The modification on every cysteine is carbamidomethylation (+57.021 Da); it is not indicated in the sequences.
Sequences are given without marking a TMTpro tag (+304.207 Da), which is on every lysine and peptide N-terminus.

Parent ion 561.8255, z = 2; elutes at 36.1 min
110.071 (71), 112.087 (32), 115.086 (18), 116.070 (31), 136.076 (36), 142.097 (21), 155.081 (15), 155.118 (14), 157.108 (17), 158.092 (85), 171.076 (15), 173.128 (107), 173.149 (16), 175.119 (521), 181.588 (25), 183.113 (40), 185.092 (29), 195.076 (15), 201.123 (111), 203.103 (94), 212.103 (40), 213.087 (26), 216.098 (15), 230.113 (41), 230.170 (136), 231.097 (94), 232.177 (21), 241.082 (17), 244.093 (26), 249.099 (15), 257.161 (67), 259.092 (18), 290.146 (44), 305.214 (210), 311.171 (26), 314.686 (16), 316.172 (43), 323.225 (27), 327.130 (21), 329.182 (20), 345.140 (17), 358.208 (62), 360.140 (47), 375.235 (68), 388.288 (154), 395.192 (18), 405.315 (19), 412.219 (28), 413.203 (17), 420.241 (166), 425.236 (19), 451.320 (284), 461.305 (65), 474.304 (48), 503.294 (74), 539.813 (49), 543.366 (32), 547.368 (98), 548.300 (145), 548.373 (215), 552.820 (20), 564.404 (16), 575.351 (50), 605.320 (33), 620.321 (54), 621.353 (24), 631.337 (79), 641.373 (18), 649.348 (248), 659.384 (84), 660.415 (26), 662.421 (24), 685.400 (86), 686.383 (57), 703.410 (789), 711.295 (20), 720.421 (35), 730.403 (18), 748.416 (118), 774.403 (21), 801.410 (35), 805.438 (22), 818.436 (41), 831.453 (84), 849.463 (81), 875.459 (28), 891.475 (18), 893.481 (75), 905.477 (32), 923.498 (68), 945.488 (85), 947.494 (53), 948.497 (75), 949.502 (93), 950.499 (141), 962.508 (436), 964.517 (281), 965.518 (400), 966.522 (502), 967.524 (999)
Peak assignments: imm R-NH3 112.09; y1-H2O 157.11; y1-NH3 158.09; y1 175.12; y2-NH3 257.16; cleaved tag 305.21; internal QTV-H2O 311.17; internal QTV 329.18; y3-NH3 358.21; y3 375.24; b1 420.24; y4 474.30; b2 548.30; precursor-H2O++ 552.82; y5 575.35; a3 621.35; b3-H2O 631.34; b3 649.35; y6-H2O 685.40; y6-NH3 686.38; y6 703.41; a4 720.42; b4-H2O 730.40; b4 748.42; b5-H2O 831.45; b5 849.46
Shortlist:
1. DQTVTVR (0.99)
Molecular formula: C41[13C]7H84N12[15N]2O16; Calculated mass: 1121.6365 Da; Bonds covered: 6 of 6; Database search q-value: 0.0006; Residues whose order the peaks leave open: none

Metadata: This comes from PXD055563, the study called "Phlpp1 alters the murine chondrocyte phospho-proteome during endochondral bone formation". Sampled organism(s): Mus musculus. Proteins were cut into peptides with trypsin. For these measurements the instrument was Orbitrap Fusion Lumos.